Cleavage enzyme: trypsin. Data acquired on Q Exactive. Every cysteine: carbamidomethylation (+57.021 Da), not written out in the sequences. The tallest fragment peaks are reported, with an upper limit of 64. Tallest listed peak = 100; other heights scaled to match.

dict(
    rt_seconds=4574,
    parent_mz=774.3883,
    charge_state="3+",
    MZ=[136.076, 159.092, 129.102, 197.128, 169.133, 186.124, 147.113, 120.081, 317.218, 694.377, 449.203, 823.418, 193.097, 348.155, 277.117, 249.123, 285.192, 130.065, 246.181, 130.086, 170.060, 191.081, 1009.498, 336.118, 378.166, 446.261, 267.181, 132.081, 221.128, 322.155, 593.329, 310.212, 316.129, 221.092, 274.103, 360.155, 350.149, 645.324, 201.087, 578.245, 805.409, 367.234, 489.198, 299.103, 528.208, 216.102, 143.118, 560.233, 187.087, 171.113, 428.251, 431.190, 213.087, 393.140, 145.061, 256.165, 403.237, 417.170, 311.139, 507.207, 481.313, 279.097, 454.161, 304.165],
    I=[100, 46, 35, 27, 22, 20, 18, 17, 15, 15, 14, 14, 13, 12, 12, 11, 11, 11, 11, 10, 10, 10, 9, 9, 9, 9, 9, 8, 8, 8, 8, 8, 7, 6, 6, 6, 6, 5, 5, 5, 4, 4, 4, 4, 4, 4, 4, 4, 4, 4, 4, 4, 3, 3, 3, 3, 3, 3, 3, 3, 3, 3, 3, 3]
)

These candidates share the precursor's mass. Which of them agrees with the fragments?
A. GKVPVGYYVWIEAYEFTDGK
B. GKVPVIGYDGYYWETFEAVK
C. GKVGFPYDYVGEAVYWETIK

B: GKVPVIGYDGYYWETFEAVK. Number of matched b and y ions: 4 for A, 11 for B and 3 for C.

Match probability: 0.99
Peak labels:
147.11	y1+
246.18	y2+
317.22	y3+
446.26	y4+
593.33	y5+
694.38	y6+
823.42	y7+
1009.50	y8+
186.12	b2+
285.19	b3+
481.31	b5+
129.10	y1-H2O+
130.09	y1-NH3+
428.25	y4-H2O+
805.41	y7-H2O+
267.18	b3-H2O+
143.12	internal IG-CO
169.13	internal VP-CO
171.11	internal IG
193.10	internal GY-CO
197.13	internal VP
201.09	internal EA
221.09	internal GY
221.13	internal TF-CO
249.12	internal TF
277.12	internal FE
279.10	internal YD
310.21	internal PVI
316.13	internal WE
322.16	internal YW-CO
336.12	internal GYD
348.16	internal FEA
350.15	internal YW
360.16	internal ETF-H2O
367.23	internal PVIG
378.17	internal ETF
393.14	internal GYDG
449.20	internal IGYD
507.21	internal ETFE
645.32	internal PVIGYD
120.08	immonium F
136.08	immonium Y
159.09	immonium W